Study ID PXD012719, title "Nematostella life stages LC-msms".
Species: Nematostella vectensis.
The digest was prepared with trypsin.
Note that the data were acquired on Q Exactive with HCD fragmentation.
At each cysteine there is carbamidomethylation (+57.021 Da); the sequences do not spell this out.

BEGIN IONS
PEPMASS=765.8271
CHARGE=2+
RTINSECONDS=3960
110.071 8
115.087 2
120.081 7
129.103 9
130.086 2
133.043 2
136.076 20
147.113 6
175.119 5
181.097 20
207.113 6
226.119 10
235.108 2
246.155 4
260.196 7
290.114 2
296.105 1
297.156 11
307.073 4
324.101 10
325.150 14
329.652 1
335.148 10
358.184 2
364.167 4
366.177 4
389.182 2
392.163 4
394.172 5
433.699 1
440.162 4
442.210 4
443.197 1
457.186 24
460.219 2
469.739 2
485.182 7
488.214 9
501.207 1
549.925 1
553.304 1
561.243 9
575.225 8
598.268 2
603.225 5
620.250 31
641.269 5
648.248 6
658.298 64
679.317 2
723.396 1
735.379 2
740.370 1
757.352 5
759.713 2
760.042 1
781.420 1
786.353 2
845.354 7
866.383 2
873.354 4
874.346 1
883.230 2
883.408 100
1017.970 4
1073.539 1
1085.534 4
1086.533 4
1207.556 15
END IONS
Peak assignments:
133.043 → imm(C(cam))
136.076 → imm(Y)
175.119 → y1+
226.119 → internal PQ
296.105 → a2+
324.101 → b2+
325.150 → internal GN(-nh3)GI
335.148 → y2+
433.699 → y7-NH3++
442.210 → y7++
561.243 → y4+
620.250 → a6+
641.269 → y5-NH3+
648.248 → b6+
658.298 → y5+
786.353 → y6+
866.383 → y7-NH3+
873.354 → b8+
883.408 → y7+
1207.556 → y11+
What it could be:
1. YCGN(-nh3)GIPQPPECR	0.70
Neutral mass: 1529.640 Da